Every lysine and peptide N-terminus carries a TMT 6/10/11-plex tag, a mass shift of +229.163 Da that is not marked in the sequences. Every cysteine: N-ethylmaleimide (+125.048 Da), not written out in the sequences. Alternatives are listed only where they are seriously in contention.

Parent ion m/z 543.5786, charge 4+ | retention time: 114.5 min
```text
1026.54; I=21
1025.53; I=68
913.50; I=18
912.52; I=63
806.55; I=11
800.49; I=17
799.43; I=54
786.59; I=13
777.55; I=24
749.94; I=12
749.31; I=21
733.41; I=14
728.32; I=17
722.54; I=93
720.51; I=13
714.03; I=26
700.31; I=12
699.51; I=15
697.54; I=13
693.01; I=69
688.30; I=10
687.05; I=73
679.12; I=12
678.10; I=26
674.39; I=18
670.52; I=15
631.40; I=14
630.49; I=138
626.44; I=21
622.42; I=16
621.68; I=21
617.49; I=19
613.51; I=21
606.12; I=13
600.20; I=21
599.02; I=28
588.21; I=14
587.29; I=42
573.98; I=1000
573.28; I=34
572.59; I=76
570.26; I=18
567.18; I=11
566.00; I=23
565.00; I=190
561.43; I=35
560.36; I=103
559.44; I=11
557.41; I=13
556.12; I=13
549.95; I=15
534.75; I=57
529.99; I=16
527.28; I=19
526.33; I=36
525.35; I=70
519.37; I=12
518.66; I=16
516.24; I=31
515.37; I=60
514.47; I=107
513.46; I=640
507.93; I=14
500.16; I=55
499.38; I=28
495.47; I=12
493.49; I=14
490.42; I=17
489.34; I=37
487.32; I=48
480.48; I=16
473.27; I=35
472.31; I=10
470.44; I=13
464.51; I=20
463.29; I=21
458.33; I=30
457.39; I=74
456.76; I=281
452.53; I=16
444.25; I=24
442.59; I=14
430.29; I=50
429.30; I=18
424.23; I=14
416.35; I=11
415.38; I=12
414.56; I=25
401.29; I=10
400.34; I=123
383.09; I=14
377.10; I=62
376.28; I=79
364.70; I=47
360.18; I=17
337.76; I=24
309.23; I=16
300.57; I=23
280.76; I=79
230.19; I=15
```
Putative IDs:
  EQLQALIPYVLNPSK (near certain)
Mods: only the fixed ones
Intensity explained: 62%
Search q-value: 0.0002
Precursor neutral mass: 2170.285 Da
Order taken from the database: E1-Q2, L3-Q4, Y9-V10, L11-N12
Explained peaks: 573.98 -> y8^2; 513.46 -> b7^2; 456.76 -> b6^2; 565.00 -> y8-H2O^2; 630.49 -> y9^2; 400.34 -> b5^2; 560.36 -> y3; 722.54 -> y11^2; 376.28 -> y1; 687.05 -> y10^2; 525.35 -> y7^2; 693.01 -> b10^2; 1025.53 -> b7; 912.52 -> b6; 799.43 -> b5; 487.32 -> b2; 561.43 -> y3 iso1; 463.29 -> y2; 1026.54 -> b7 iso1; 913.50 -> b6 iso1; 800.49 -> b5 iso1

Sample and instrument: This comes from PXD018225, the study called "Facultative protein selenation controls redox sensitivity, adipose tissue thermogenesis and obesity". Taxonomy: Mus musculus. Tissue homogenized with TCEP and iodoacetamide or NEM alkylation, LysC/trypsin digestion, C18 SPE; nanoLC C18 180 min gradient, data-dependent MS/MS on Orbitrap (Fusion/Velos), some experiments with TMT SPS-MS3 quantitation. Proteolysis: trypsin. The measurements used LTQ Orbitrap Velos as the mass spectrometer and CID for fragmentation. Fragment m/z values are accurate only to about 0.5.